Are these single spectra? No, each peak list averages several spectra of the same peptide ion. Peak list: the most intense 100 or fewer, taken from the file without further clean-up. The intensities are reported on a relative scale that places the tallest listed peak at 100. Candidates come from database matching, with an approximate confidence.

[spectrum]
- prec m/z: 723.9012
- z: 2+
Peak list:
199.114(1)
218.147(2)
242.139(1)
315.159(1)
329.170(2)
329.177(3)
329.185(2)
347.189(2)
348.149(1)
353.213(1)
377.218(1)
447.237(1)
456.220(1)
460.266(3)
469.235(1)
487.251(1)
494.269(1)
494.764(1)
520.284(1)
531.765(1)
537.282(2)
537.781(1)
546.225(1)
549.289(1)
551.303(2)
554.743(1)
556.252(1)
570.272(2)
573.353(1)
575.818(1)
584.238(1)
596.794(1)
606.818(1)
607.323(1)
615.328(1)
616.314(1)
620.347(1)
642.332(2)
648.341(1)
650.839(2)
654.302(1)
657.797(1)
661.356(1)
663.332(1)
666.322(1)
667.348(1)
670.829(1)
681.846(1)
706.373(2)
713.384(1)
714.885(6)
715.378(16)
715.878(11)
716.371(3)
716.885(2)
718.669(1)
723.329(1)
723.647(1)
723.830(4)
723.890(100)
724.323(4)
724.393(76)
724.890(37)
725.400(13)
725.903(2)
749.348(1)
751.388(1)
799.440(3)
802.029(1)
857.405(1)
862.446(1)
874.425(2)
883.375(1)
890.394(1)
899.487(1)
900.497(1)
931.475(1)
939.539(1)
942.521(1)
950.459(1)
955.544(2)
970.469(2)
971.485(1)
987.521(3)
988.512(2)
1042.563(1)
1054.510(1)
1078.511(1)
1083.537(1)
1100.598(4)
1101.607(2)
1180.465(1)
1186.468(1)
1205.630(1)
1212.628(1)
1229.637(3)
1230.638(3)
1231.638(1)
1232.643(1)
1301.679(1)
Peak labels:
218.15	y2 +AK
347.19	y3 +E
460.27	y4 +L
573.35	y5 +I
799.44	y7 +PE
955.54	y8 +R
1042.56	y9 +S
1205.63	y10 +Y
242.14	b2 +QL
648.34	b5 +YSR
874.43	b7 +PE
987.52	b8 +I
494.27	b8^2
1100.60	b9 +L
1229.64	b10 +E
615.33	b10^2
650.84	b11^2 +A
329.19	y3-H2O
1301.68	y11-NH3
857.41	b7-NH3
970.47	b8-NH3
1083.54	b9-NH3
1212.63	b10-NH3
606.82	b10-NH3^2
642.33	b11-NH3^2
377.22	a3
620.35	a5
714.89	precursor-H2O^2
715.38	precursor-NH3^2
723.89	precursor^2
520.28	internal LYSR
494.76	b8^2 13C
607.32	b10-NH3^2 13C
715.88	precursor-NH3^2 13C
716.37	precursor-NH3^2 13C2
716.89	precursor-NH3^2 13C3
724.39	precursor^2 13C
724.89	precursor^2 13C2
725.40	precursor^2 13C3
971.49	b8-NH3 13C
988.51	b8 13C
1101.61	b9 13C
1230.64	b10 13C
1231.64	b10 13C2
1232.64	b10 13C3
Rank 1: QLYSRPEILEAK
P(correct): 0.99
Modifications: none
Formula: C65H107N17O20
Calculated mass: 1445.7878 Da
Share of listed intensity explained: 83%
Order not shown by the fragments: Q1-L2, P6-E7

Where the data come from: Derived from Zea mays. These are CID spectra.